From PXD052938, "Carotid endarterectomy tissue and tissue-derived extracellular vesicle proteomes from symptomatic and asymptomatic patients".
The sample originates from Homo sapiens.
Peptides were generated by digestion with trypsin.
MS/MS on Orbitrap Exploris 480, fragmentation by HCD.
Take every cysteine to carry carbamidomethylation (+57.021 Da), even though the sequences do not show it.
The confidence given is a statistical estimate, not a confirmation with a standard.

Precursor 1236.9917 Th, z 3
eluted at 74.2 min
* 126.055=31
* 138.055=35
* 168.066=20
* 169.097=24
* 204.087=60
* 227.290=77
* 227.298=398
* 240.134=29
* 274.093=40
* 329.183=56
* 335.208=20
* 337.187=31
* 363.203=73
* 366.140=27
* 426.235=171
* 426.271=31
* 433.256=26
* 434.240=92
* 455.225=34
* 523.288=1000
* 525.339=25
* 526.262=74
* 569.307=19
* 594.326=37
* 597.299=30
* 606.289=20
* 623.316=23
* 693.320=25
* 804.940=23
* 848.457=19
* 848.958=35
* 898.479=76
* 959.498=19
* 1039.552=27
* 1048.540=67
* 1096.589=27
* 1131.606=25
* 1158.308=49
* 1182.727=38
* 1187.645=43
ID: YRLPPGVDPAAVTSALSPEGVLSIQAAPASAQAPPPAAA
Estimated probability: 0.90
Runners-up: none close
Chemical formula: C166H266N44O52; Share of listed intensity explained: 66%; Source protein: Heat shock protein beta-6 (HSPB6, O14558); Position in protein: 121-159; Species: Homo sapiens; Neutral mass: 3707.953 Da
Peak identities: 169.097 (int PA), 240.134 (int PAA), 329.183 (y4), 337.187 (int PPAA), 363.203 (int APPP), 426.235 (y5), 433.256 (b3), 434.240 (int PPPAA), 455.225 (int PASAQ), 523.288 (y6), 526.262 (int PASAQA), 569.307 (b11^2+), 594.326 (y7), 804.940 (b16^2+), 848.457 (b17^2+), 848.958 (b17^2+ M+1), 898.479 (b8), 1039.552 (b21^2+), 1048.540 (y12), 1187.645 (b24-NH3^2+)